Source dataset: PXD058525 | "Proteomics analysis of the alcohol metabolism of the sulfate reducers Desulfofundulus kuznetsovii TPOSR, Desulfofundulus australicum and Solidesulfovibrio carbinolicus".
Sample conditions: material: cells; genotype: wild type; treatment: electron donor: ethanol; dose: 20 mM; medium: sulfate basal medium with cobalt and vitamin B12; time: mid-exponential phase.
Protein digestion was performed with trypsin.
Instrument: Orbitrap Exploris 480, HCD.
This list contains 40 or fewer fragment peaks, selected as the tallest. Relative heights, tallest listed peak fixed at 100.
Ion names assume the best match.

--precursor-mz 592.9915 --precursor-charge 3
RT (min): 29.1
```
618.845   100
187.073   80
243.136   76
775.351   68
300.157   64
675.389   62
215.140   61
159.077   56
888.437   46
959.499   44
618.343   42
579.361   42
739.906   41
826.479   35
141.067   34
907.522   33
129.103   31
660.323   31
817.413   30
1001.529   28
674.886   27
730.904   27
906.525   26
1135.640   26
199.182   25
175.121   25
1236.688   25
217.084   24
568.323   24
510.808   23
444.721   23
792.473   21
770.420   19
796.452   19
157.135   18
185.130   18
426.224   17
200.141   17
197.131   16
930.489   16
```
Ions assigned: 175.121 is y1, 579.361 is y4, 792.473 is y6, 906.525 is y7, 618.343 is y10++, 674.886 is y11++, 187.073 is b2, 300.157 is b3, 200.141 is y3-NH3++, 730.904 is y12-NH3++, 159.077 is a2
Peptide matches:
  GELEITDLNNVYLKR | 0.99
Elemental formula: C78H129N21O26
Monoisotopic mass: 1775.9418 Da
Precursor mass error: +6.1 ppm
Protein match: Glucose-1-phosphate thymidylyltransferase (rfbA, A0A4P6HIC6)
Position in protein: 193-207
Measured neutral mass: 1775.953 Da
Order not shown by the fragments: G1-E2, T6-L8, N10-V11, Y12-K14